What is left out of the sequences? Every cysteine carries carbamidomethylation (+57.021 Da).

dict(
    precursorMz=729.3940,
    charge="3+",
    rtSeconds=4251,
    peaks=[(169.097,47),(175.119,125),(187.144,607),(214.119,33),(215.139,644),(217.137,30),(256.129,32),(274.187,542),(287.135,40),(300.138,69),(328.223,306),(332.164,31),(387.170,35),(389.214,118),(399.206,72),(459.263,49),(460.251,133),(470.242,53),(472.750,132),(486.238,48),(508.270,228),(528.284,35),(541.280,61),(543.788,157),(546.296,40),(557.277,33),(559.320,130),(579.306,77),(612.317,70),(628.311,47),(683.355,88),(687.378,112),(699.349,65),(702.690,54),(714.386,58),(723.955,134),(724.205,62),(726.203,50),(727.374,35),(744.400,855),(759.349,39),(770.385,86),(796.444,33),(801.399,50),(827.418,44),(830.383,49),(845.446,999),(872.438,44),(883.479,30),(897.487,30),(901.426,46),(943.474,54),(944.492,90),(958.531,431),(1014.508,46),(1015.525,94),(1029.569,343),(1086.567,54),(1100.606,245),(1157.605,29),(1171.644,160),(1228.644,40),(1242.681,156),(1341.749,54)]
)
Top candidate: TLLMSPAMVAAAAITGQVADVR
Estimated confidence: 99%
Lower-ranked matches: none in contention
Mods: none
Calculated mass: 2185.1599 Da
Bonds covered: 18 of 21
Protein match: 3-isopropylmalate dehydratase large subunit (leuC, P54384)
Position in protein: 443-464
Order not shown by the fragments: T1-L2, P6-A7, M8-V9
Matched peaks: 169.097 is internal-PA, 175.119 is y1, 187.144 is a2, 214.119 is internal-AAA, 215.139 is b2, 256.129 is internal-SPA, 274.187 is y2, 287.135 is internal-TGQ, 300.138 is internal-PAM, 328.223 is b3, 332.164 is internal-LMS, 387.170 is internal-MSPA, 389.214 is y3, 399.206 is internal-PAMV, 459.263 is b4, 460.251 is y4, 470.242 is internal-PAMVA, 528.284 is b5-H2O, 541.280 is internal-PAMVAA, 546.296 is b5, 559.320 is y5, 687.378 is y6, 714.386 is b7, 727.374 is y7-NH3, 744.400 is y7, 827.418 is b8-H2O, 845.446 is y8, 944.492 is b9, 958.531 is y9, 1015.525 is b10, 1029.569 is y10, 1086.567 is b11, 1100.606 is y11, 1157.605 is b12, 1171.644 is y12, 1228.644 is b13, 1242.681 is y13

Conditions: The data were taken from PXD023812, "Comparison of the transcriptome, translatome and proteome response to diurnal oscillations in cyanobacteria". The origin of the sample is Synechocystis sp. PCC 6803 substr. GT-I. Conditions of this sample: strain: PCC 6803 substrain GT-I; material: cells; medium: BG-11; setting: turbidostat photobioreactor, artificial day-night light regime, 7% CO2. The digesting enzyme was trypsin. Acquired on Q Exactive HF with HCD.